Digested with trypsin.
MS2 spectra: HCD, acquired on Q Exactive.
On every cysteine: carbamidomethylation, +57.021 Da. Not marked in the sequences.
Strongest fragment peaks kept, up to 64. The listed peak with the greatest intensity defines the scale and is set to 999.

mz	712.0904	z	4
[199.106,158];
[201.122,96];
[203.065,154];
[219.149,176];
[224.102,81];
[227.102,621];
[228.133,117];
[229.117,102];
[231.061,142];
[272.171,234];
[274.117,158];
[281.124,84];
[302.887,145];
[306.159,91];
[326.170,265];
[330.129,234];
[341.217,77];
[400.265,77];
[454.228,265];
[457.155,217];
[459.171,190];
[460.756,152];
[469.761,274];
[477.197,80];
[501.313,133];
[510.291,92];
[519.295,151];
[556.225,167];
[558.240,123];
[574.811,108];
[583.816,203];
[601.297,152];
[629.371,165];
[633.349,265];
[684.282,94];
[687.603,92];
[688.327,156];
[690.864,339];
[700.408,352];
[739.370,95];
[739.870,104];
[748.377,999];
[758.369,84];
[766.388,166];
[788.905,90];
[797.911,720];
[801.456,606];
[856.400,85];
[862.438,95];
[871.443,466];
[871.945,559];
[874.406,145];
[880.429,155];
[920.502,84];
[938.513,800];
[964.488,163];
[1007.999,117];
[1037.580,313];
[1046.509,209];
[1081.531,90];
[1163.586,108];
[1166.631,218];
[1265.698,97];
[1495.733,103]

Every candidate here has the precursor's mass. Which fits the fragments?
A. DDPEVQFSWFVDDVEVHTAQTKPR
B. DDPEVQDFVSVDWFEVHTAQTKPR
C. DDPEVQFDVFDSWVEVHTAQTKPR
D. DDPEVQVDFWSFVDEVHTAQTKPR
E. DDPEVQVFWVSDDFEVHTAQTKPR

(A)
In terms of matched b and y ions, the counts are 26 for A, 17 for B, 20 for C, 19 for D and 18 for E.

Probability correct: 0.99
Marked peaks:
272.171	y2
400.265	y3
501.313	y4
629.371	y5
700.408	y6
801.456	y7
938.513	y8
469.761	y8^2
1037.580	y9
519.295	y9^2
1166.631	y10
583.816	y10^2
1265.698	y11
633.349	y11^2
690.864	y12^2
1495.733	y13
748.377	y13^2
797.911	y14^2
871.443	y15^2
964.488	y16^2
1007.999	y17^2
1081.531	y18^2
231.061	b2
457.155	b4
556.225	b5
684.282	b6
920.502	y8-18
460.756	y8-18^2
510.291	y9-18^2
574.811	y10-18^2
739.370	y13-18^2
739.870	y13-17^2
788.905	y14-18^2
862.438	y15-18^2
203.065	a2
199.106	internal PE-28
201.122	internal EV-28
227.102	internal PE
228.133	internal VQ
229.117	internal EV
274.117	internal SW
326.170	internal PEV
330.129	internal VDD
454.228	internal PEVQ
459.171	internal DDVE
477.197	internal FVDD
601.297	internal PEVQF
688.327	internal PEVQFS
871.945	y15^2 M+1